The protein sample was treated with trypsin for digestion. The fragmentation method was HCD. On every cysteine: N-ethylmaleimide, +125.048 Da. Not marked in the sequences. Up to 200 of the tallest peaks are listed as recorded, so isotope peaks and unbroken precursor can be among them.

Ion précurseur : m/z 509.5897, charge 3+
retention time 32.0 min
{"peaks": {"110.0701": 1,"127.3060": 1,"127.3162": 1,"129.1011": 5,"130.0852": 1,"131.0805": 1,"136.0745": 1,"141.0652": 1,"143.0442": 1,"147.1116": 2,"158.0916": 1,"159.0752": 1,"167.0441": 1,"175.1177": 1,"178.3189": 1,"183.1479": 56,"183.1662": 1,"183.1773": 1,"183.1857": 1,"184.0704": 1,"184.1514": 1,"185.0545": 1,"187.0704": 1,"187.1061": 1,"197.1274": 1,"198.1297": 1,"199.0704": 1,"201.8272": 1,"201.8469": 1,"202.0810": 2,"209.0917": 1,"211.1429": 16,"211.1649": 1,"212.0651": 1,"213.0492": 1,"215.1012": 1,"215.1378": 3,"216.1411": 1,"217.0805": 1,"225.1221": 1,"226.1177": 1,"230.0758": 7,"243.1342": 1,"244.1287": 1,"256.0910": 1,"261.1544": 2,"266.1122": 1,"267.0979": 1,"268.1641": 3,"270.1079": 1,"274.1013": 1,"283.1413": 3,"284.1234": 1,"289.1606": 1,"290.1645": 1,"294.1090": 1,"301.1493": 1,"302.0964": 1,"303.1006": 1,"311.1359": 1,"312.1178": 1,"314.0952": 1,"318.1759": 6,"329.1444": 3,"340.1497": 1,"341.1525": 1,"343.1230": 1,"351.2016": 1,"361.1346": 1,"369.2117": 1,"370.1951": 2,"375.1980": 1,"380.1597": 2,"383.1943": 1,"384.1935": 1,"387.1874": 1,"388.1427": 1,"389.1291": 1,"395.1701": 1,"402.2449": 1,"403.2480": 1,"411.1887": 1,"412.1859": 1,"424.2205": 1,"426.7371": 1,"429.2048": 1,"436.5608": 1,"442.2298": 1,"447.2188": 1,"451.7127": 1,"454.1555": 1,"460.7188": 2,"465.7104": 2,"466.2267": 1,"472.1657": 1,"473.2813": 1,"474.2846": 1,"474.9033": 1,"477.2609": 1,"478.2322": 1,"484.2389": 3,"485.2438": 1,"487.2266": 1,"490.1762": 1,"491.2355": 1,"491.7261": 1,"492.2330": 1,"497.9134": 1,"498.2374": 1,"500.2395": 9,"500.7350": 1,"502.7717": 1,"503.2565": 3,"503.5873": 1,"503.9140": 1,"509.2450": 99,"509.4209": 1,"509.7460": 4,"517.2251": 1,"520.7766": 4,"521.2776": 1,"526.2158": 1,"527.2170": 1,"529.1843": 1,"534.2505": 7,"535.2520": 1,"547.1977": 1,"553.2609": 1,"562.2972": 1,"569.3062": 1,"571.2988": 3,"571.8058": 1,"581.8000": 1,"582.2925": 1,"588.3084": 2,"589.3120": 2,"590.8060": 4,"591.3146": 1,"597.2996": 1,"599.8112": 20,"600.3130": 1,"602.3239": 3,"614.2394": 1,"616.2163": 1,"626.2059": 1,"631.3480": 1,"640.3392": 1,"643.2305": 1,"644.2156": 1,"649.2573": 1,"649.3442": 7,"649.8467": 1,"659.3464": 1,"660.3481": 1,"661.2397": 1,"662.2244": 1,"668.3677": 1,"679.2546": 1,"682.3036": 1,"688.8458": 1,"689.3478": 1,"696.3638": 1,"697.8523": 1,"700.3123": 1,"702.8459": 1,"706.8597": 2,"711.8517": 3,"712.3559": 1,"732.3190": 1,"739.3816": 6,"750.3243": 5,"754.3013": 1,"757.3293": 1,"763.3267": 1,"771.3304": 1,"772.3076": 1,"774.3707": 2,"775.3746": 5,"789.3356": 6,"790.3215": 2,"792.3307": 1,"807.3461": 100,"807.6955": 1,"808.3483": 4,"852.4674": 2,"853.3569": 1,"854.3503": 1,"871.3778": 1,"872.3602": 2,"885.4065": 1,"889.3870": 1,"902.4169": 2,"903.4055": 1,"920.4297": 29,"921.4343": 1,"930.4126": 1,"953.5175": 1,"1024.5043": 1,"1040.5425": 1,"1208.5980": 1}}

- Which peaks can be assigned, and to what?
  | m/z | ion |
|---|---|
| 175.1177 | y1 +R |
| 375.1980 | y3 +AE |
| 503.2565 | y4 +Q |
| 602.3239 | y5 +V |
| 739.3816 | y6 +H |
| 370.1951 | y6^2 |
| 852.4674 | y7 +L |
| 426.7371 | y7^2 |
| 953.5175 | y8 +T |
| 477.2609 | y8^2 |
| 1040.5425 | y9 +S |
| 520.7766 | y9^2 |
| 571.2988 | y10^2 +T |
| 599.8112 | y11^2 +G |
| 649.3442 | y12^2 +V |
| 706.8597 | y13^2 +D |
| 230.0758 | b2 +ND |
| 329.1444 | b3 +V |
| 1024.5043 | b10 |
| 158.0916 | y1-NH3 |
| 485.2438 | y4-H2O |
| 562.2972 | y10-H2O^2 |
| 590.8060 | y11-H2O^2 |
| 640.3392 | y12-H2O^2 |
| 697.8523 | y13-H2O^2 |
| 212.0651 | b2-H2O |
| 213.0492 | b2-NH3 |
| 311.1359 | b3-H2O |
| 312.1178 | b3-NH3 |
| 202.0810 | a2 |
| 301.1493 | a3 |
| 503.9140 | prec-NH3^3 |
| 110.0701 | immonium H |
| 521.2776 | y9^2+i |
| 571.8058 | y10^2+i |
| 600.3130 | y11^2+i |
| 649.8467 | y12^2+i |

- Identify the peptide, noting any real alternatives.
  NDVGTSTLHVQAER
Probability: 0.99
Other candidates: none
Further peaks fit a co-eluting peptide: EIDADAINR/2 at m/z 508.75, with b2 243.1342, y2 289.1606, y3 402.2449, y4 473.2813, y5 588.3084, y6 659.3464, y7 774.3707